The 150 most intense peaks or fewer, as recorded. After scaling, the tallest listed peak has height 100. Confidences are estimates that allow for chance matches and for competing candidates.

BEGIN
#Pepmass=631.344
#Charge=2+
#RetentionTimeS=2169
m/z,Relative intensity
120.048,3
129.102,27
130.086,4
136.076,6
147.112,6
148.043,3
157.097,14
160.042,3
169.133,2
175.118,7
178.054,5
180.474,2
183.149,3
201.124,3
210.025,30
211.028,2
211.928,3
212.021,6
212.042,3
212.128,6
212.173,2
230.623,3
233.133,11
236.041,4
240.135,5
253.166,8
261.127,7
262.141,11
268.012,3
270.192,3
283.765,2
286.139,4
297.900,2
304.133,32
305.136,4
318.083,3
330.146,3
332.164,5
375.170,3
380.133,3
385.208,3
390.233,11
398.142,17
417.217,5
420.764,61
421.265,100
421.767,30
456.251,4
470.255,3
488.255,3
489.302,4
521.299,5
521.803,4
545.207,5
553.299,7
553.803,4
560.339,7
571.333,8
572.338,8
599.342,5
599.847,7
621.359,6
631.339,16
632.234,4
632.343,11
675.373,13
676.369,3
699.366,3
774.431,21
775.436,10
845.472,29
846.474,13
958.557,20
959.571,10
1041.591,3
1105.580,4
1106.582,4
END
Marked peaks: 129.102: a2+, 130.086: y1-NH3+, 147.112: y1+, 157.097: b2+, 240.135: b3-CH4SO+, 262.141: y2+, 286.139: internal AVD, 304.133: b3+, 305.136: b3+ isotope, 332.164: internal M[Oxidation]LA, 385.208: internal VDAV, 390.233: y3+, 417.217: b4+, 488.255: b5+, 489.302: y4+, 521.299: y10-CH4SO++, 521.803: y10-CH4SO++ isotope, 553.299: y10++, 553.803: y10++ isotope, 560.339: y5+, 599.342: p-CH4SO++, 599.847: p-CH4SO++ isotope, 675.373: y6+, 774.431: y7+, 775.436: y7+ isotope, 845.472: y8+, 846.474: y8+ isotope, 958.557: y9+, 1041.591: y10-CH4SO+, 1105.580: y10+, 1106.582: y10+ isotope
Leading candidate: GVM[Oxidation]LAVDAVKDK, 99%
Chemical formula: C54H96N14O18S; Calculated mass: 1260.6748 Da; Order not fixed by the main ion series: G1-V2

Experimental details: Digest: trypsin. The instrument was Q Exactive, and the fragmentation method was HCD.